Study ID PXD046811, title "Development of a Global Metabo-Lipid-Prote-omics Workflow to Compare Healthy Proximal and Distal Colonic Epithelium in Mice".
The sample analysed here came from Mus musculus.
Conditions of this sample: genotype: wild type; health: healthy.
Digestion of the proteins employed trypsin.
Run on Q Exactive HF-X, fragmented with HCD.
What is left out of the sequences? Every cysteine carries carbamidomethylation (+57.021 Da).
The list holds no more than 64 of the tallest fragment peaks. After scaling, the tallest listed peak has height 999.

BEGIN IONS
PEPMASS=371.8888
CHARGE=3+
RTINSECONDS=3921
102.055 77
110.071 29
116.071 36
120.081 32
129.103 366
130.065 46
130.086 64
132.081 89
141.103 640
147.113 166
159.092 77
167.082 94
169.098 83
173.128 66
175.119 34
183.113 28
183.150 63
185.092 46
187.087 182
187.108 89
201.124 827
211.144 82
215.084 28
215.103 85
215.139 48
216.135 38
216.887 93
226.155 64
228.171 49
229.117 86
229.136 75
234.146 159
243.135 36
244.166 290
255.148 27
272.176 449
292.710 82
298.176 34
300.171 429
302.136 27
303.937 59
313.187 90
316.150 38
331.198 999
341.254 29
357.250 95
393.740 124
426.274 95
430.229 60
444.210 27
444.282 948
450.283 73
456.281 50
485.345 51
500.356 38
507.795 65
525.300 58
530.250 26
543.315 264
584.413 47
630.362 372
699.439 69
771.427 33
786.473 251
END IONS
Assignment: VDISDVKIPK [very strong]
Modified residues: none | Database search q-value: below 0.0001 | Protein: Large ribosomal subunit protein eL6 (Rpl6, P47911) | Taxon: Mus musculus
Labelled peaks: {"129.103": "y1-H2O", "244.166": "y2", "786.473": "y7", "147.113": "y1", "393.740": "y7(2+)", "357.250": "y3", "187.108": "a2", "215.103": "b2", "292.710": "y5(2+)", "450.283": "y8(2+)", "699.439": "y6", "507.795": "y9(2+)", "130.086": "y1-NH3", "226.155": "y2-H2O", "485.345": "y4", "584.413": "y5", "530.250": "b5"}